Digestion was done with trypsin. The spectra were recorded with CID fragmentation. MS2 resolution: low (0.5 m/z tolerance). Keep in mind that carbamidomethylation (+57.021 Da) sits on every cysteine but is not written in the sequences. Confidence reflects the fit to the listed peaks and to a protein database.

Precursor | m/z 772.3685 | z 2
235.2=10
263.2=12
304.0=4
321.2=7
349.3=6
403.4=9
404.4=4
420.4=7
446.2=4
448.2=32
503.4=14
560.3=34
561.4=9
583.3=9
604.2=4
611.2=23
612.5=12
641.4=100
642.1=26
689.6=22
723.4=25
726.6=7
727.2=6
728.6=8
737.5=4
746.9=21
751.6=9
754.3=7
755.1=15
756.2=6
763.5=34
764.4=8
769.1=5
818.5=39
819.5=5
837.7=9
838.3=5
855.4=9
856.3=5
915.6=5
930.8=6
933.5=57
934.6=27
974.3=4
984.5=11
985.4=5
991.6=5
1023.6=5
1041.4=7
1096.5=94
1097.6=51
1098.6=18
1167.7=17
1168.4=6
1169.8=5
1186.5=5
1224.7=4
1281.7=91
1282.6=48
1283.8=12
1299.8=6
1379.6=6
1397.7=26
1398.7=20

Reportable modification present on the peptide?
No, nothing to report.

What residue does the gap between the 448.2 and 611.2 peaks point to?
Here the gap is 163.0, a match for tyrosine (Y) with its residue mass of 163.1.

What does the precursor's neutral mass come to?
Taking the proton mass 1.00728 off the m/z and then multiplying by 2 gives 1542.722 Da.

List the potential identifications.
VYGGAYDEEGGSLVK (confidence 99%)

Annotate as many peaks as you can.
  641.4 y13++
  1096.5 y10
  1281.7 y13
  933.5 y9
  1097.6 y10 13C
  1282.6 y13 13C
  818.5 y8
  560.3 y6
  763.5 parent-H2O++
  448.2 b5
  934.6 y9 13C
  1397.7 b14
  611.2 b6
  689.6 y7
  1398.7 b14 13C
  1098.6 b11
  1167.7 y11
  503.4 y5
  263.2 b2
  984.5 b9
  235.2 a2
  855.4 b8
  561.4 y6 13C
  583.3 a6
  420.4 a5
  1041.4 b10
  349.3 a4
  1379.6 b14-H2O
  985.4 b9 13C
  819.5 y8 13C
  915.6 y9-H2O
  856.3 b8 13C
  1023.6 b10-H2O
  1224.7 y12